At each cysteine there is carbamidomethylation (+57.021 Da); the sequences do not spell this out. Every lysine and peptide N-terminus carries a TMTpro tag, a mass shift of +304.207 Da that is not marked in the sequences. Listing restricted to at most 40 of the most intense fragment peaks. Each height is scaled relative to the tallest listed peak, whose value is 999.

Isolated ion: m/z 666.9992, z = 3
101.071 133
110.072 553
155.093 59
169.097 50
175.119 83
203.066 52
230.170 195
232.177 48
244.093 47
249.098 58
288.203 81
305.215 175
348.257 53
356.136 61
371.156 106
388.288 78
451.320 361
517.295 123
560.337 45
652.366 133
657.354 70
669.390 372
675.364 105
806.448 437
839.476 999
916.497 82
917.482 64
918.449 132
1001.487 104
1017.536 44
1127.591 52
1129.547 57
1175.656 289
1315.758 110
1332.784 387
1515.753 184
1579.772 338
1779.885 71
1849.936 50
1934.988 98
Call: DPASDQM[+15.9949]QHW[+31.9898]K (90%)
Formula: C73[13C]14H133N19[15N]4O28S | Error: -0.2 ppm | Protein: Catalase (CAT, P04040) | Position in protein: 6-16 | Precursor neutral mass: 1997.976 Da | Stretches of unproven order: D1-P2, A3-S4, D5-Q6, M7-Q8
Fragment annotation:
Q immonium 101.071
H immonium 110.072
int(PA) 169.097
int(SD) 203.066
int(DQ) 244.093
cleaved tag 305.215
int(HW[+31.9898]) 356.136
int(PASD) 371.156
y1 451.320
b2 517.295
a3 560.337
y2-NH3 652.366
b4-H2O 657.354
y2 669.390
b4 675.364
y3 806.448
y4-H2O 916.497
y4-NH3 917.482
b6 918.449
b7-CH4SO 1001.487
b8-CH4SO 1129.547
y10-CH4SO 1515.753

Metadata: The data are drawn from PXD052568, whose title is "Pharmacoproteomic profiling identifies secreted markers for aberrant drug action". Taxon: Homo sapiens. Conditions of this sample: strain: HepaRG. Proteolysis: trypsin.